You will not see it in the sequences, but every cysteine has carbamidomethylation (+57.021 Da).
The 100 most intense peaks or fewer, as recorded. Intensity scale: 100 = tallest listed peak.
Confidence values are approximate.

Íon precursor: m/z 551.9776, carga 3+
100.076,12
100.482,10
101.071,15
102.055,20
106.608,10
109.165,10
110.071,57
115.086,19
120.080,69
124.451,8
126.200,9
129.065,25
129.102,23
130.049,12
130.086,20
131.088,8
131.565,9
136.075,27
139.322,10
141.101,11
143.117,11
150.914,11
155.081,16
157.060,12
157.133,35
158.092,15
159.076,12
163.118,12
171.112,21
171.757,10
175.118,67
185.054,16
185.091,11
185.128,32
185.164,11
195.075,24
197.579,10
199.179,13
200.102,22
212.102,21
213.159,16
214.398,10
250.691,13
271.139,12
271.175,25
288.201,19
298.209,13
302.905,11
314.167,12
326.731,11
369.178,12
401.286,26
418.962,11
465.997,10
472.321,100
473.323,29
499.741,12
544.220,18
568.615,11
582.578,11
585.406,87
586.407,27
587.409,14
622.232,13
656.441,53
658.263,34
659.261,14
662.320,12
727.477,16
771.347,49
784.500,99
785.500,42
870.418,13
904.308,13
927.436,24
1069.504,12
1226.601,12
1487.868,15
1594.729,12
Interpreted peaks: 101.071 = internal GA-CO; 102.055 = imm(E); 129.065 = internal GA; 157.133 = internal AI-CO; 158.092 = y1-NH3; 175.118 = y1; 185.128 = internal AI; 185.164 = internal LV-CO; 195.075 = b2-NH3; 200.102 = internal GAA; 212.102 = b2; 213.159 = internal LV; 271.175 = y2-NH3; 288.201 = y2; 298.209 = internal IAL; 401.286 = y3; 472.321 = y4; 473.323 = y4 M+1; 544.220 = internal PTTED; 585.406 = y5; 586.407 = y5 M+1; 587.409 = y5 M+2; 656.441 = y6; 658.263 = b6; 659.261 = b6 M+1; 727.477 = y7; 771.347 = b7; 784.500 = y8; 785.500 = y8 M+1; 870.418 = b8; 927.436 = b9; 1069.504 = b11
Assignment: NPTTEDLVGAAIALLR (prob. 98%)
Monoisotopic mass: 1652.9097 Da | Precursor error: +0.7 ppm | Cleavages seen: 11 of 15 | Taxon: Brugia malayi | Observed mass: 1652.911 Da | Residues whose order the peaks leave open: N1-P2, T3-D6

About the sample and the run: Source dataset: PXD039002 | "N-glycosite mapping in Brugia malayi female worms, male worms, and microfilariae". The origin of the sample is Brugia malayi. Experimental condition: material: microfilariae; time: microfilariae; treatment: PNGase F deglycosylation in 18O water; extract: total tryptic peptides (no enrichment). Enzyme used for proteolysis: trypsin. Acquisition details: instrument Q Exactive, fragmentation HCD.